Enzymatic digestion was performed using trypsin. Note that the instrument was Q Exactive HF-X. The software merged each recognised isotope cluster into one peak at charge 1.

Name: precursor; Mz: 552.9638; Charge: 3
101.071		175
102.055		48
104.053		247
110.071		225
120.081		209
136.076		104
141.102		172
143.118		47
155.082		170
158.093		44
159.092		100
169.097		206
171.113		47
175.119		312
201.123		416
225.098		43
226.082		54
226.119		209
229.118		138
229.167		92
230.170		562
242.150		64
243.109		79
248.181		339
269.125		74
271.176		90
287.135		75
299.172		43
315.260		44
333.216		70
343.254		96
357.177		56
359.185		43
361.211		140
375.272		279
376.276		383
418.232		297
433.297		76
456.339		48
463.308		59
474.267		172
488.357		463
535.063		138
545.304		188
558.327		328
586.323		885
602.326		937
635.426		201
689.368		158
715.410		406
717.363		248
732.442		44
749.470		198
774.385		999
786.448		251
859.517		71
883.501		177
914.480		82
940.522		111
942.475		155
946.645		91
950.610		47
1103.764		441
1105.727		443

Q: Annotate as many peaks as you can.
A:
175.119	y1
474.267	y4
545.304	y5
602.326	y6
715.410	y7
786.448	y8
883.501	y9
940.522	y10
361.211	b1
418.232	b2
586.323	b4
717.363	b5
774.385	b6
942.475	b8
158.093	y1-NH3
287.135	y2-NH3
333.216	a1
558.327	a4
689.368	a5
914.480	a8
141.102	internal PA-CO
143.118	internal LG-CO
155.082	internal GP
169.097	internal PA
171.113	internal LG
226.119	internal GPA
242.150	internal ALG
299.172	internal LGAG
102.055	E immonium
104.053	M immonium
230.170	intact tag

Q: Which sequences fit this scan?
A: (+229.16)-MGPAMGPALGAGIER
Probability correct: 0.99

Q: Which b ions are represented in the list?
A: b1, b2, b4, b5, b6 and b8.